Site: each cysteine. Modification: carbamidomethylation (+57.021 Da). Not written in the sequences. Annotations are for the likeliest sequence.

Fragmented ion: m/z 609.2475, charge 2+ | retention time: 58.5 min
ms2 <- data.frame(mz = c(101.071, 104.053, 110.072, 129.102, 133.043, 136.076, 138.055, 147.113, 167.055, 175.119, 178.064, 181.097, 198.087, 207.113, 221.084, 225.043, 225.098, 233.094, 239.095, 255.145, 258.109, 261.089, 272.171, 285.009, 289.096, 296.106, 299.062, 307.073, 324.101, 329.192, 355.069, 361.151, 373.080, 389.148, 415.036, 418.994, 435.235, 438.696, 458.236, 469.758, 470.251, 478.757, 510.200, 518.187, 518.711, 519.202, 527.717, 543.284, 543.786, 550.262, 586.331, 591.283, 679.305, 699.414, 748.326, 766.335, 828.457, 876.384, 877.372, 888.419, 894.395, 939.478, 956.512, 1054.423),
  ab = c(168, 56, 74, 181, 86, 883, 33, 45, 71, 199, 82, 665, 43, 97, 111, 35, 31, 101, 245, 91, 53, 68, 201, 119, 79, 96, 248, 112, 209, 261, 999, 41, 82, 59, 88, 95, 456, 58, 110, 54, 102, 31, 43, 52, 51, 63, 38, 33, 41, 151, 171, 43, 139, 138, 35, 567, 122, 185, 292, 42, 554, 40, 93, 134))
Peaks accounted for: imm(Q) 101.071, imm(C(cam)) 133.043, imm(Y) 136.076, y1 175.119, y2-NH3 255.145, y2 272.171, CQ internal 289.096, a2 296.106, b2 324.101, y3 435.235, y7-H2O^2 438.696, y8-H2O^2 518.711, y8-NH3^2 519.202, y8^2 527.717, y4 550.262, y5 679.305, y6-H2O 748.326, y6 766.335, y7-H2O 876.384, y7-NH3 877.372, y7 894.395, y8 1054.423
Proposed sequence: YCQSEDYPR
Confidence: 0.99
Other possibilities: none in contention
Modifications: only the fixed ones
Elemental formula: C51H72N14O19S
Precursor mass error: -1.2 ppm
Share of listed intensity explained: 48%
Residues the ladder does not order: none

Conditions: Species: Homo sapiens. Sample details: material: ejaculated spermatozoa. The protease used was trypsin. Fragmentation type: HCD.